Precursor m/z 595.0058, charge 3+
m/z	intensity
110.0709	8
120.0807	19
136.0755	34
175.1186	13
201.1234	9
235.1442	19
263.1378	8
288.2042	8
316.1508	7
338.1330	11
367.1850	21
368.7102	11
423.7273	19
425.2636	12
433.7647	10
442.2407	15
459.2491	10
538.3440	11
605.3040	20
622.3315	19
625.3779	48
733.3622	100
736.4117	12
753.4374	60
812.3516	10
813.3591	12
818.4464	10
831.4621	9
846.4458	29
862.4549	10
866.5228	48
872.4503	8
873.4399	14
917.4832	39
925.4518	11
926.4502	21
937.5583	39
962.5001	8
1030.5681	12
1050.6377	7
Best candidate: [+57.0215]-RLDYQIALQSLHLR (medium)
Interpreted peaks:
- 733.36: b5
- 753.44: y6
- 625.38: y5
- 866.52: y7
- 937.56: y8
- 917.48: b7
- 136.08: Y immonium
- 846.45: b6
- 367.19: b5++
- 605.30: b4
- 423.73: b6++
- 442.24: b3
- 175.12: y1
- 1030.57: b8
- 425.26: y3
- 736.41: y6-NH3
- 368.71: y6-NH3++
- 538.34: y4
- 433.76: y7++
- 459.25: b7++
- 818.45: a6
- 201.12: int(SL)
- 110.07: H immonium
- 288.20: y2
- 1050.64: y9

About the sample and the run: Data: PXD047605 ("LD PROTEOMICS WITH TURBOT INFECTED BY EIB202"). The sample was obtained from Scophthalmus maximus. Liver homogenised in sucrose buffer, lipid droplets purified by ultracentrifugation and washing, proteins extracted; 4D label-free LC-MS/MS on Q Exactive HF. Sample conditions: material: liver lipid droplets; time: 48 hours post-injection; treatment: PBS injection (control). Protease used: trypsin. Note that the data were acquired on Q Exactive HF with HCD fragmentation.